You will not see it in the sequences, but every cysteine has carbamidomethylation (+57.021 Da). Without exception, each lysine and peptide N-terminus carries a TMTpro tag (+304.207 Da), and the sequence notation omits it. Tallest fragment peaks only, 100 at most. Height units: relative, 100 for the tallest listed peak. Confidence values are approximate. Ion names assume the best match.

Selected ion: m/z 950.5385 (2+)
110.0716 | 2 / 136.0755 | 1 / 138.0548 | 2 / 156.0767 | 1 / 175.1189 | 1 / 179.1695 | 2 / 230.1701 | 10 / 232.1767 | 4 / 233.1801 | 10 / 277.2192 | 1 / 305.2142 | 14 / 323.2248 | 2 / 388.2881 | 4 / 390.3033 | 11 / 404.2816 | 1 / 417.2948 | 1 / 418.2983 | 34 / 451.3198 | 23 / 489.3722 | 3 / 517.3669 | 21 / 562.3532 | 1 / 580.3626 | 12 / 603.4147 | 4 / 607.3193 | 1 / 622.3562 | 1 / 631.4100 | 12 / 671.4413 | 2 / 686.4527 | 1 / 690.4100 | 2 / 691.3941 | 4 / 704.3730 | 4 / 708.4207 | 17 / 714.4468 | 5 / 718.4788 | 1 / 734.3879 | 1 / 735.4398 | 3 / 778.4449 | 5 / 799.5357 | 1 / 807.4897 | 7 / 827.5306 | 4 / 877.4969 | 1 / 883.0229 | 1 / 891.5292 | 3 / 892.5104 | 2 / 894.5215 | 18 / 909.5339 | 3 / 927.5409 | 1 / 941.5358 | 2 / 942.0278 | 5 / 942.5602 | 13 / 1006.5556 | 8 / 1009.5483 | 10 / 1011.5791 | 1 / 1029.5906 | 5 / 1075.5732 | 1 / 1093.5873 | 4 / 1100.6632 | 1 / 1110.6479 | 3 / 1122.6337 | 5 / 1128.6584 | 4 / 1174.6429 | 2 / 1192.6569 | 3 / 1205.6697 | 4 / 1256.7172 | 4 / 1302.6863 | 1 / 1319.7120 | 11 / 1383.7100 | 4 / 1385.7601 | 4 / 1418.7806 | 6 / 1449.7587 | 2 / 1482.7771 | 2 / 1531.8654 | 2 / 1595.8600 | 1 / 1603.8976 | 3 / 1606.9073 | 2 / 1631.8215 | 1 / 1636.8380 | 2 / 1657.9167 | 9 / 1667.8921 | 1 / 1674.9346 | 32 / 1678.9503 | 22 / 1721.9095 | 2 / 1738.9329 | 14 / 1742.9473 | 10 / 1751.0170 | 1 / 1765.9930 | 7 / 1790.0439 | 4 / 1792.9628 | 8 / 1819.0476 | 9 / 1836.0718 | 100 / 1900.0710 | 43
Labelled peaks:
- 1900.0710: p
- 418.2983: b1
- 451.3198: y1
- 517.3669: b2
- 894.5215: y5
- 708.4207: y3
- 305.2142: tag ion
- 942.5602: b6-64
- 580.3626: y2
- 631.4100: b3
- 390.3033: a1
- 1319.7120: y9-64
- 1009.5483: y6
- 1006.5556: b6
- 807.4897: y4
- 1418.7806: y10-64
- 1122.6337: y7
- 1029.5906: b7-64
- 778.4449: b4
- 714.4468: b4-64
- 942.0278: p-17^2
- 1205.6697: y8-64
- 1385.7601: b10-64
- 603.4147: a3
- 1128.6584: b8-64
- 691.3941: y3-17
- 1256.7172: b9-64
- 1383.7100: y9
- 827.5306: b5-64
- 1093.5873: b7
- 489.3722: a2
- 1192.6569: b8
- 891.5292: b5
- 1482.7771: y10
- 1174.6429: b8-18
- 1449.7587: b10
- 690.4100: y3-18
- 941.5358: p-18^2
- 562.3532: y2-18
- 1075.5732: b7-18
- 877.4969: y5-17
First choice: LVNM[+15.9949]LDSVQEK [confident, 99%]
Formula: C70[13C]14H144N16[15N]4O26S
Precursor error: -0.4 ppm
Explained intensity: 53%
Backbone bonds with an ion: 10 of 10
Taxon: Python bivittatus
Measured neutral mass: 1899.062 Da
Residues whose order the peaks leave open: none

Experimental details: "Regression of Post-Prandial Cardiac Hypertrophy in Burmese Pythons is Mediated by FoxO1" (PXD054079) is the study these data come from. The sample comes from Python bivittatus. Sample conditions: material: heart ventricle tissue; mixed: pooled feeding timepoints (TMT multiplex). Protease for the digest: trypsin. Tandem mass spectra were obtained on Q Exactive HF-X. The peak lists were processed by MaxQuant, which moves fragments of known charge to their 1+ m/z.